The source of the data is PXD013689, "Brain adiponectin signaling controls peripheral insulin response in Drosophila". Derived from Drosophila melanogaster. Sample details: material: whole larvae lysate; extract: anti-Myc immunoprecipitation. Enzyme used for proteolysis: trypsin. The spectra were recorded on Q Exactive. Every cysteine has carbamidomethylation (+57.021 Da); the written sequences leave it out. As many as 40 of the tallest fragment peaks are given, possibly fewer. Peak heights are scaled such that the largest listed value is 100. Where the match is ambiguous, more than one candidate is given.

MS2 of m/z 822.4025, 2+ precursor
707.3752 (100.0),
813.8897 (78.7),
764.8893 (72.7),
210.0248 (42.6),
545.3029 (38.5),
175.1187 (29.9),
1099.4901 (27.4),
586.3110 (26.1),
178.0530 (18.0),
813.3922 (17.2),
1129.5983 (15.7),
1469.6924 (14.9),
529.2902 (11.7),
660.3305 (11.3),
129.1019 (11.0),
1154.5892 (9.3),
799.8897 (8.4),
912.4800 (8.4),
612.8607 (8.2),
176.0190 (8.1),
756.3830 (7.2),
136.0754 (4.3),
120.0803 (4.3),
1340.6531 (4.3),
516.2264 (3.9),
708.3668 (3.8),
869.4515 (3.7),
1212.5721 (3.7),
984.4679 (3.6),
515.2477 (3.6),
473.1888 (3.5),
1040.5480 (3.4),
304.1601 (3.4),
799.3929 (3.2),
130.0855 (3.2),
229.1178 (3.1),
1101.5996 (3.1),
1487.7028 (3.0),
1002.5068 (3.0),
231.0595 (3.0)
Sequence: N(+0.98)DLENQLRDIQER (prob. 0.99)
PTMs: deamidation on N1; Chemical formula: C66H110N22O27; Theoretical neutral mass: 1642.7911 Da; Mass error: -0.4 ppm; Intensity explained: 77%; Backbone bonds with an ion: 9 of 12; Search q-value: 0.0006; Precursor neutral mass: 1642.790 Da; Residues whose order the peaks leave open: L3-E4, Q6-R8
Peak identities: 175.1187 y1 | 229.1178 int DL | 231.0595 b2 | 304.1601 y2 | 473.1888 b4 | 529.2902 y8++ | 545.3029 y4 | 586.3110 y9++ | 660.3305 y5 | 707.3752 y11++ | 756.3830 y12-NH3++ | 764.8893 y12++ | 799.3929 y6-NH3 | 813.3922 p-H2O++ | 813.8897 p-NH3++ | 912.4800 y7-NH3 | 984.4679 b8 | 1040.5480 y8-NH3 | 1099.4901 b9 | 1154.5892 y9-NH3 | 1212.5721 b10 | 1340.6531 b11 | 1469.6924 b12